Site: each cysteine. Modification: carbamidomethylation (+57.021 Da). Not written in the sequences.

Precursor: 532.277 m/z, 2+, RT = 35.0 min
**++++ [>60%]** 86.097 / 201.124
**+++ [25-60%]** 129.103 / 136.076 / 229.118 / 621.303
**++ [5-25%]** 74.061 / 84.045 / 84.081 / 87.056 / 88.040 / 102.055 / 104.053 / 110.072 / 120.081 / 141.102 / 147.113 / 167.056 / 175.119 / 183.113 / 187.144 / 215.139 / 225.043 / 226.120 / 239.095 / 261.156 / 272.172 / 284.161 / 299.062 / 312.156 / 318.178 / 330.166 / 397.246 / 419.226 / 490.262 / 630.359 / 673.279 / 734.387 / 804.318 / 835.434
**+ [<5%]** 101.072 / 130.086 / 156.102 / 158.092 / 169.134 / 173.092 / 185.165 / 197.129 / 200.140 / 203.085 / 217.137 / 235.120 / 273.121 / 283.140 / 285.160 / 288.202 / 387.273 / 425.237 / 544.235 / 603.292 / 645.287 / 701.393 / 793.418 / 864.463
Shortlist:
1. DLTLMATGNK (99%)
Modified residues: none
Monoisotopic mass: 1062.5379 Da
Matched intensity: 66%
Bonds covered: 8 of 9
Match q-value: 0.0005
Assigned peaks:
147.113 → y1
261.156 → y2
318.178 → y3
419.226 → y4
490.262 → y5
621.303 → y6
734.387 → y7
835.434 → y8
229.118 → b2
330.166 → b3
129.103 → y1-H2O
130.086 → y1-NH3
603.292 → y6-H2O
312.156 → b3-H2O
425.237 → b4-H2O
88.040 → a1
201.124 → a2
173.092 → internal AT
187.144 → internal LT-CO
197.129 → internal LT-H2O
203.085 → internal MA
215.139 → internal LT
273.121 → internal TGN
74.061 → immonium T
84.081 → immonium K-NH3
86.097 → immonium L/I
87.056 → immonium N
104.053 → immonium M

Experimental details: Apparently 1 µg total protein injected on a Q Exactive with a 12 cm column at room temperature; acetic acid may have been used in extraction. Peptides were produced with trypsin as the protease. Tandem mass spectra were obtained by HCD.